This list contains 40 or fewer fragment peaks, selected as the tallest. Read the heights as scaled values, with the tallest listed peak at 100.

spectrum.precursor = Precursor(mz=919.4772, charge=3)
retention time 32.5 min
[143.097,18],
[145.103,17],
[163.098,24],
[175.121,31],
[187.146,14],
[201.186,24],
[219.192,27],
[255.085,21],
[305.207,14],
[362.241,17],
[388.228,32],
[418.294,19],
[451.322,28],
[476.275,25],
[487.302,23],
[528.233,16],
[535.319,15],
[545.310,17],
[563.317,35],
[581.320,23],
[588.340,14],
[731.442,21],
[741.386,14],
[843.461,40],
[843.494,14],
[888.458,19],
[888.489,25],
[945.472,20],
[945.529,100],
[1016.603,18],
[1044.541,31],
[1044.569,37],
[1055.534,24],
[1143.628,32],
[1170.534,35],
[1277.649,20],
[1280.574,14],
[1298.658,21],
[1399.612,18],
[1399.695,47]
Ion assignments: 175.121 [y1]; 388.228 [y3]; 476.275 [b2]; 487.302 [y4]; 535.319 [a3]; 563.317 [b3]; 588.340 [y5]; 843.461 [y8]; 888.458 [b6]; 1044.569 [b8]; 1143.628 [b9]; 1170.534 [y11]; 1280.574 [y12-H2O]
Best hit: (itraq8)-GNSPVEGVVTLTQDDN(-nh3)GPTTVNVR - unlikely, 35%
Neutral mass: 2755.410 Da

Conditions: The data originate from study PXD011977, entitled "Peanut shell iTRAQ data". Organism of origin: Arachis hypogaea. Conditions of this sample: run type: fraction series; material: shell; extract: high-pH reversed-phase peptide fraction; itraq channels: mixed treatment conditions. Proteins were proteolysed with trypsin. The instrument used was TripleTOF 5600.